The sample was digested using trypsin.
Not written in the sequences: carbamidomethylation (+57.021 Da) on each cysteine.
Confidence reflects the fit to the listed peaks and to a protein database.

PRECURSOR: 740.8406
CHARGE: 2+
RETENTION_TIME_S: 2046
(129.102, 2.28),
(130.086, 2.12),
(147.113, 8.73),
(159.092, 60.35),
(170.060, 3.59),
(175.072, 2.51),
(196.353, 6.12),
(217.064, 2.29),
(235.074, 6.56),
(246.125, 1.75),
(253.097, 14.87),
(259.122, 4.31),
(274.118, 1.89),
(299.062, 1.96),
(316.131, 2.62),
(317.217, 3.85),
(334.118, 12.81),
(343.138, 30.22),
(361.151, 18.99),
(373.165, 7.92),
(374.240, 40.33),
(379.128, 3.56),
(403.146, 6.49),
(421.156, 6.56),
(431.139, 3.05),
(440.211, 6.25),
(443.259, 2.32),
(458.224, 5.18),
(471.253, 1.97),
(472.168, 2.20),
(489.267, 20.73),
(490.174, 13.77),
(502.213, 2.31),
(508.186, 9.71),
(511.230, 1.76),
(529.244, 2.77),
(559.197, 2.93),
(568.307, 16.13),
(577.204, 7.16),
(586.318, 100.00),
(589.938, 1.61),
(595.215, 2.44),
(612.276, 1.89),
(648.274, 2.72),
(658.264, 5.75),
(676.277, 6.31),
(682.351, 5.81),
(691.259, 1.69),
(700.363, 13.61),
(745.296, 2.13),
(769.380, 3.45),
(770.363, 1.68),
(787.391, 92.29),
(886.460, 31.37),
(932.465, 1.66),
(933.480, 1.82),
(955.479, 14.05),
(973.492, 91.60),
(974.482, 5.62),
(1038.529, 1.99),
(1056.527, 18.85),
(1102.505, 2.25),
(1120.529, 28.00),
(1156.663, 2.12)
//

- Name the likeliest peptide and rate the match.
  SSWM(ox)SVSNPN(deam)GGIK (prob. 0.99)

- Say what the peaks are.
  y1-H2O+ = 129.102, y1-NH3+ = 130.086, y1+ = 147.113, immonium W = 159.092, b2+ = 175.072, int M(ox)S-H2O = 217.064, int M(ox)S = 235.074, int SW-CO = 246.125, int SW = 274.118, y3+ = 317.217, b3-H2O+ = 343.138, b3+ = 361.151, y4+ = 374.240, int SWM(ox)-H2O = 403.146, int SWM(ox) = 421.156, int PN(deam)GGI = 440.211, y5+ = 489.267, b4-H2O+ = 490.174, b4+ = 508.186, b5-H2O+ = 577.204, y6+ = 586.318, b5+ = 595.215, b6-H2O+ = 676.277, y7+ = 700.363, y8-H2O+ = 769.380, y8-NH3+ = 770.363, y8+ = 787.391, y9+ = 886.460, y10-H2O+ = 955.479, y10+ = 973.492, y11-CH4SO+ = 1056.527, y11+ = 1120.529

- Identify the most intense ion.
  m/z 586.318 is identified as y6+, representing the last 6 residues (PNGGIK), charge 1+.

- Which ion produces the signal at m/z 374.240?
  The identity of the m/z 374.240 peak is y4+: the last 4 residues (GGIK), charge 1+.